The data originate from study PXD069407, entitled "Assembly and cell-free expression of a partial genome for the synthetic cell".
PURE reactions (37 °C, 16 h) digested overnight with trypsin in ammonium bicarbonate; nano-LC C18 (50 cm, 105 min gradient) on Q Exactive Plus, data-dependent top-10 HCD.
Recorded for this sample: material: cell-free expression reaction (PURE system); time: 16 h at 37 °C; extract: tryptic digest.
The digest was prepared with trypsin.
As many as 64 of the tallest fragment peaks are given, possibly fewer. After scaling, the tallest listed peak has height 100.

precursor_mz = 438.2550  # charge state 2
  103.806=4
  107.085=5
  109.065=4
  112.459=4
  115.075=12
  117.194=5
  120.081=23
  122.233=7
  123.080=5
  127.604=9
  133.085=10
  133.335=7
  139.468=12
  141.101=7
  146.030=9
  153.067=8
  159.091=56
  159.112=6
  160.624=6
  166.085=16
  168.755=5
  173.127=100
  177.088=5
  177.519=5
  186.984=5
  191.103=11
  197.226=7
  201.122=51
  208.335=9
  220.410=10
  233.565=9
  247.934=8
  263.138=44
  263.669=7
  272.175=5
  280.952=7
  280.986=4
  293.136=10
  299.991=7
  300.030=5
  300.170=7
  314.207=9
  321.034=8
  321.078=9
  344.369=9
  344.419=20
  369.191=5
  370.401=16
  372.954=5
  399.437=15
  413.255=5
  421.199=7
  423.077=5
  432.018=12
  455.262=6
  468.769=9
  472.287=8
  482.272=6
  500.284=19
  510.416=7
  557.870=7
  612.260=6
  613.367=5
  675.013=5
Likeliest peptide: SLLWIPF, probability 0.95
PTMs: none | Chemical formula: C46H66N8O9 | Backbone bonds with an ion: 5 of 6 | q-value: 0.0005 | Protein: 1-acyl-sn-glycerol-3-phosphate acyltransferase (plsC, P26647) | Residues: 97-103 | Specificity: one end was not made by the enzyme | Stretches of unproven order: S1-L2
Peak labels: imm F = 120.081, imm W = 159.091, y1 = 166.085, a2 = 173.127, b2 = 201.122, y2 = 263.138, internal LW-CO = 272.175, internal LW = 300.170, b3 = 314.207, internal LLW = 413.255, a4 = 472.287, b4-H2O = 482.272, b4 = 500.284, b5 = 613.367